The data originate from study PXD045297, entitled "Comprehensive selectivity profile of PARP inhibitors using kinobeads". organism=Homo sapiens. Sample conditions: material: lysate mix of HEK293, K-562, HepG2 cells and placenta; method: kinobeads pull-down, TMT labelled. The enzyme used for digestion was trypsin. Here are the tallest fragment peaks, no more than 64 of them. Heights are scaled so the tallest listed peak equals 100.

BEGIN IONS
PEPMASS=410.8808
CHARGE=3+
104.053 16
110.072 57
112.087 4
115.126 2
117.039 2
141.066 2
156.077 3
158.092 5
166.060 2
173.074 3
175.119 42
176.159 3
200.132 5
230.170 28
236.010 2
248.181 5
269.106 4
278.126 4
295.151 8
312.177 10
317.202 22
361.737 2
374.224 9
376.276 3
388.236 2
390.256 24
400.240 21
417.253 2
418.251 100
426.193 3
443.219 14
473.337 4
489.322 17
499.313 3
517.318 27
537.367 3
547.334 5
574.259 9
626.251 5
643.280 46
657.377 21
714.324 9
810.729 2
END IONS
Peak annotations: 175.12 -> y1 +R; 312.18 -> y2 +H; 443.22 -> y3 +M; 574.26 -> y4 +M; 643.28 -> y5 +S[-18.0106]; 714.32 -> y6 +A; 317.20 -> b1 +[+229.1629]-S; 418.25 -> b2 +T; 517.32 -> b3 +V; 657.38 -> b5 +AS[-18.0106]; 158.09 -> y1-NH3; 295.15 -> y2-NH3; 426.19 -> y3-NH3; 626.25 -> y5-NH3; 400.24 -> b2-H2O; 499.31 -> b3-H2O; 390.26 -> a2; 489.32 -> a3; 141.07 -> int(AS[-18.0106]); 269.11 -> int(MH); 104.05 -> immonium M; 110.07 -> immonium H; 112.09 -> immonium R-NH3; 230.17 -> whole tag
Top candidate: [+229.1629]-STVAS[-18.0106]MMHR (very likely, 90%)
Calculated mass: 1229.6212 Da | Explained intensity: 89% | Backbone bonds with an ion: 8 of 8